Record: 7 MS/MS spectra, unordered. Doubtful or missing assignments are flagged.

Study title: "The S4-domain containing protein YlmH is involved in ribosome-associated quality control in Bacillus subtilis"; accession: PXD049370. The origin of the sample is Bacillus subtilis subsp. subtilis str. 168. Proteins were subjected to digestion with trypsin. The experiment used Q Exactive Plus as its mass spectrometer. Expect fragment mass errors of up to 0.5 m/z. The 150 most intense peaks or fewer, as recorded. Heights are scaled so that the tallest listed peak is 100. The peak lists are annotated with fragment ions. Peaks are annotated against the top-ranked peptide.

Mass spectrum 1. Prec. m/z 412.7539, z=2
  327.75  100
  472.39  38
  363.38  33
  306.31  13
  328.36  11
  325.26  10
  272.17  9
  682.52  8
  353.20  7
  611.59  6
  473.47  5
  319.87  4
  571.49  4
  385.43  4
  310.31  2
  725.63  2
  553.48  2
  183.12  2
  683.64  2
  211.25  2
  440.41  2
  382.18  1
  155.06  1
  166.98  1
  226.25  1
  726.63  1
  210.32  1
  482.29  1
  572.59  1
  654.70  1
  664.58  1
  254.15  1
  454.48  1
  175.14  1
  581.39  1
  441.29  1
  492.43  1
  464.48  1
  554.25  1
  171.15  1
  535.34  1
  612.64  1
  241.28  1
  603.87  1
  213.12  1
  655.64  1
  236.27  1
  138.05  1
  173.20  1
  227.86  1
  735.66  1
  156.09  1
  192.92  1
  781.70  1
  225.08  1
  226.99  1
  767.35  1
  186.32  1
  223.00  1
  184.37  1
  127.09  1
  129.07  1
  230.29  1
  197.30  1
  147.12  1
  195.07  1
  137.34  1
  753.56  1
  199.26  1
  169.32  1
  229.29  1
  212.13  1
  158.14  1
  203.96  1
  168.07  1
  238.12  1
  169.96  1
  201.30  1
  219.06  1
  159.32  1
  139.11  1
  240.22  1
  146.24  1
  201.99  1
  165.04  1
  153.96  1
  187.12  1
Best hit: unknown
Measured neutral mass: 823.493 Da

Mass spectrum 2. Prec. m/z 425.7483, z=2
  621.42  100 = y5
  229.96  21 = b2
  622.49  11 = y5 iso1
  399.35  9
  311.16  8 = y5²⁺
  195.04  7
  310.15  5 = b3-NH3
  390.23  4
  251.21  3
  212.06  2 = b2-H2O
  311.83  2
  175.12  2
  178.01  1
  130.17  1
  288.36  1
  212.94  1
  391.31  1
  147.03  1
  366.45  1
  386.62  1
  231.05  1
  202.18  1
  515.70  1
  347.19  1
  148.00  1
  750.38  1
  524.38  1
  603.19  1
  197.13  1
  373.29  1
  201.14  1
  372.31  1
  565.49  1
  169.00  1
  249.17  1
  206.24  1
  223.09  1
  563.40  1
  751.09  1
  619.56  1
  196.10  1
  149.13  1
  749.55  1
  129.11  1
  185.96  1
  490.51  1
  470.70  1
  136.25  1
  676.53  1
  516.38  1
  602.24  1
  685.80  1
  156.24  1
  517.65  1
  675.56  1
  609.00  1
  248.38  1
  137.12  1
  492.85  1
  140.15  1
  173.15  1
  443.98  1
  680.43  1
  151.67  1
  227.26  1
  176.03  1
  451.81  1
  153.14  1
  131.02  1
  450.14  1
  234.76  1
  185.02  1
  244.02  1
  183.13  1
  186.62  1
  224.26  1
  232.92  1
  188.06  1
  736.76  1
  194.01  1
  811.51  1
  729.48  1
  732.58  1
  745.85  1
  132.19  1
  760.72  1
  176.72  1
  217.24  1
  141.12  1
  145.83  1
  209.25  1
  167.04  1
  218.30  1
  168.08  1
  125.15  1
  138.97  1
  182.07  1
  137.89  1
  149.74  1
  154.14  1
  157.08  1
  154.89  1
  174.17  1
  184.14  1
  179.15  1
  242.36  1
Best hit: TQPVHLR (65%); other (35%)
Measured neutral mass: 849.482 Da

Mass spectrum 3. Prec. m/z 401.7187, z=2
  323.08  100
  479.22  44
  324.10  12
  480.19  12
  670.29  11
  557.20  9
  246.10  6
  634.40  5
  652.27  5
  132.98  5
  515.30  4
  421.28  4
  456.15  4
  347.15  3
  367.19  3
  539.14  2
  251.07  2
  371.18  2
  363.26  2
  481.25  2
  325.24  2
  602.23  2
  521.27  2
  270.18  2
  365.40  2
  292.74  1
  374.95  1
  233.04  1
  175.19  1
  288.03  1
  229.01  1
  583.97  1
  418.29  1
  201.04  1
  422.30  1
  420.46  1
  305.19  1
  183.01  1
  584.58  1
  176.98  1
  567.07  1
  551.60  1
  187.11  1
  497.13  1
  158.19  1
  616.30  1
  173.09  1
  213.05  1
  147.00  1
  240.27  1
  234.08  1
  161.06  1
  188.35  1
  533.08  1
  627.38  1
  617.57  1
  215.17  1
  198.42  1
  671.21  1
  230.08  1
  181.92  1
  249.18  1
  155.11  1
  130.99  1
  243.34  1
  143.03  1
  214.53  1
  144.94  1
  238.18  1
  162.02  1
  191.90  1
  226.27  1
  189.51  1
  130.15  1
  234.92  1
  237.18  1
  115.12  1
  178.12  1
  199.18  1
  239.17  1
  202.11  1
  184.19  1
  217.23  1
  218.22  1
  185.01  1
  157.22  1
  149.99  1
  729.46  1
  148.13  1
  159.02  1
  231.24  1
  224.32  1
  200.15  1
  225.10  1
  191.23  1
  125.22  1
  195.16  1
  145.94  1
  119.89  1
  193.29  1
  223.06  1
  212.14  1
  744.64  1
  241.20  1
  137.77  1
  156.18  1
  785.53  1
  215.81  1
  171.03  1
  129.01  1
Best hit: unknown
Measured neutral mass: 801.423 Da

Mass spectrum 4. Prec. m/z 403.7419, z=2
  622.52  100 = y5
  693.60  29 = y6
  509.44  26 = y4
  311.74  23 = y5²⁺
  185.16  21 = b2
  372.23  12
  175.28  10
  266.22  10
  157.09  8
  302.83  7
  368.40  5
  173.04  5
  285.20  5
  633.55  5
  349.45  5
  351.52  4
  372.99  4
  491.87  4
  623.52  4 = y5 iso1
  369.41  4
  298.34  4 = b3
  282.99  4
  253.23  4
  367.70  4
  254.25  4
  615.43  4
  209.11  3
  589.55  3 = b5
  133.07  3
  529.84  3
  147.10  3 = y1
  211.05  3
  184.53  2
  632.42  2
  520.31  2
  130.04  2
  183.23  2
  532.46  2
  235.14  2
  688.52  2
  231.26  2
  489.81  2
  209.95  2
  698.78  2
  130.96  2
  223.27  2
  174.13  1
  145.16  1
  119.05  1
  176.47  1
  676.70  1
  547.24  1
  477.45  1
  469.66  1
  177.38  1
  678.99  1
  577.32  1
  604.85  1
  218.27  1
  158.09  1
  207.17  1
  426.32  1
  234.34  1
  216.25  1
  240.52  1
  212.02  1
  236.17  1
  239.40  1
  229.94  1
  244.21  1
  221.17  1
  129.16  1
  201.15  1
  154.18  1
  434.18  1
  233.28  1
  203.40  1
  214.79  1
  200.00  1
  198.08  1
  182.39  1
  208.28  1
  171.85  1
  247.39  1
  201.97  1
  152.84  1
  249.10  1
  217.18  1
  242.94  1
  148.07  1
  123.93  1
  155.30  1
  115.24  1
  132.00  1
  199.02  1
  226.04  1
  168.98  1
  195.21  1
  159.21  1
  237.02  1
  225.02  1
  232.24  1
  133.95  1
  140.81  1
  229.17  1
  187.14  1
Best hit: IAIQYAK (70%); other (30%)
Measured neutral mass: 805.469 Da

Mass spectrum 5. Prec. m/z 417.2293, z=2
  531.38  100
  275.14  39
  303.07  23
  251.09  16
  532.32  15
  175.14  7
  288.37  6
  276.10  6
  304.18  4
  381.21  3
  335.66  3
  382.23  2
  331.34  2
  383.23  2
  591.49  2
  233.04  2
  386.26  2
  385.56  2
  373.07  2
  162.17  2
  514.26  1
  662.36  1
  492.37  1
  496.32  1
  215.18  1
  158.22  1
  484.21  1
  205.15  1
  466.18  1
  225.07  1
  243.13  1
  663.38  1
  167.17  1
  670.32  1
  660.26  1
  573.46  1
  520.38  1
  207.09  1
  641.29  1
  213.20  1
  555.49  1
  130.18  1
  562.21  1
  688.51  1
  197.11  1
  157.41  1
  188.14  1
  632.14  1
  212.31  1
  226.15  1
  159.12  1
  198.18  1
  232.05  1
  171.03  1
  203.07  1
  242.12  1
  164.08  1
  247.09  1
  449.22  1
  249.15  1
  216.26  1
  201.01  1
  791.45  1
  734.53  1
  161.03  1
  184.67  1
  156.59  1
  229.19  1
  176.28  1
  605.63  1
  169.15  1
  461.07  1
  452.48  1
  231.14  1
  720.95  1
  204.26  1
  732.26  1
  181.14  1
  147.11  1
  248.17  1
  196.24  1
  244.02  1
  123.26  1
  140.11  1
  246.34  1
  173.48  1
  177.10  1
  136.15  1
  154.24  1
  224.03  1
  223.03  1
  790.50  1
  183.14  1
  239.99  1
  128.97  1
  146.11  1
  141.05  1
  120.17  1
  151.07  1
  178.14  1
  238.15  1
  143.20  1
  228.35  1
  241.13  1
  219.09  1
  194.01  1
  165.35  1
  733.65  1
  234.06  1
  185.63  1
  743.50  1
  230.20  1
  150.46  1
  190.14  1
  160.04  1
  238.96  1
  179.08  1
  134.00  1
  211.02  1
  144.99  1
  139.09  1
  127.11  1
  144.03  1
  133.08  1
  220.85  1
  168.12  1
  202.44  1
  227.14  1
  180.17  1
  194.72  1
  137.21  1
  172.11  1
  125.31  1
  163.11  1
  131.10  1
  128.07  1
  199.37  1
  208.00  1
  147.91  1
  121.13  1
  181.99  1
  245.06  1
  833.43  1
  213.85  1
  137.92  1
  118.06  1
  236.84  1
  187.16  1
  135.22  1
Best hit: unidentified
Measured neutral mass: 832.444 Da

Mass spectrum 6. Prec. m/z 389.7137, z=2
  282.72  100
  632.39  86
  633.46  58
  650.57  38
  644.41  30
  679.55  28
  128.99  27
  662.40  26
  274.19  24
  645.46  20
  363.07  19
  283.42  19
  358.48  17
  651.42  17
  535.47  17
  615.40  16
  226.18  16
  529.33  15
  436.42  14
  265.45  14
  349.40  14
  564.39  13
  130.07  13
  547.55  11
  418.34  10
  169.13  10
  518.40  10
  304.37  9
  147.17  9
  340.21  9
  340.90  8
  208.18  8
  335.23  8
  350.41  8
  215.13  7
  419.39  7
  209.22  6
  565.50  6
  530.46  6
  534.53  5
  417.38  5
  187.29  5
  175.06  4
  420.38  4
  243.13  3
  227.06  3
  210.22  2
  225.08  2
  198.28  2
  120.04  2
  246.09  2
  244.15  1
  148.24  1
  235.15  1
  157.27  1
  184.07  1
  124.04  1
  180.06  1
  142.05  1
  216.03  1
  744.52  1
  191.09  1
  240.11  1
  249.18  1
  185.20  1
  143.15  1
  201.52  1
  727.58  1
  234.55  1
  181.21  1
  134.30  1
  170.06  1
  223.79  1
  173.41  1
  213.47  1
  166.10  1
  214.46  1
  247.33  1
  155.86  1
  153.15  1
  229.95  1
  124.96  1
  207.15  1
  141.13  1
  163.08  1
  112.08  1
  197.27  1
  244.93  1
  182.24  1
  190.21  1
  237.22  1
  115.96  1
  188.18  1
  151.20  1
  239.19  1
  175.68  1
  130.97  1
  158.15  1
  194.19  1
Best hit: not identified
Measured neutral mass: 777.413 Da

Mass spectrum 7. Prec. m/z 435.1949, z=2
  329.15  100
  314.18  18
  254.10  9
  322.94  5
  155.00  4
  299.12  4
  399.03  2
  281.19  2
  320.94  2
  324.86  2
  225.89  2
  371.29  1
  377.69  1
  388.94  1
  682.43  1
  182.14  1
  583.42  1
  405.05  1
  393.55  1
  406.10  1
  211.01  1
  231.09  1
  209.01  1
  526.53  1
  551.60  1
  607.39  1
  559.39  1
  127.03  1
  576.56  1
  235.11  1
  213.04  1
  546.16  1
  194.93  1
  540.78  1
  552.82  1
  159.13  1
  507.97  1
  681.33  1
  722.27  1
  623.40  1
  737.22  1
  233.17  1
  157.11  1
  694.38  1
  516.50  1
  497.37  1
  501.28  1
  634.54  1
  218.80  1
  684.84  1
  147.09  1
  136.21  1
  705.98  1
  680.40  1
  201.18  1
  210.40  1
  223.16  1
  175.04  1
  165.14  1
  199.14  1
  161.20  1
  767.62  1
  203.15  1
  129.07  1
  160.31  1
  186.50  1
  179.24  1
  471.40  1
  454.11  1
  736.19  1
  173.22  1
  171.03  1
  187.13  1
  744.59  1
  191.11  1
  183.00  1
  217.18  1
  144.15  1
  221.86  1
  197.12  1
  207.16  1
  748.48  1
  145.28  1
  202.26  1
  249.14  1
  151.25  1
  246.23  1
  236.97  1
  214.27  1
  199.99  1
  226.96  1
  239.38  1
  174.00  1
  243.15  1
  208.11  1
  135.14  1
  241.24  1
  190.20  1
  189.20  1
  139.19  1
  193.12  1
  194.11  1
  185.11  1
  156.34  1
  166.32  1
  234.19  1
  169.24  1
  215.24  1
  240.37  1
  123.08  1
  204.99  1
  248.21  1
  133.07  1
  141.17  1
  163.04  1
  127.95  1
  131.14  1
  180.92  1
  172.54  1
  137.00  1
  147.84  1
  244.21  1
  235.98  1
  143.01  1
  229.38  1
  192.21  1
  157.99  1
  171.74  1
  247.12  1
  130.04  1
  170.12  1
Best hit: no peptide assigned
Measured neutral mass: 868.375 Da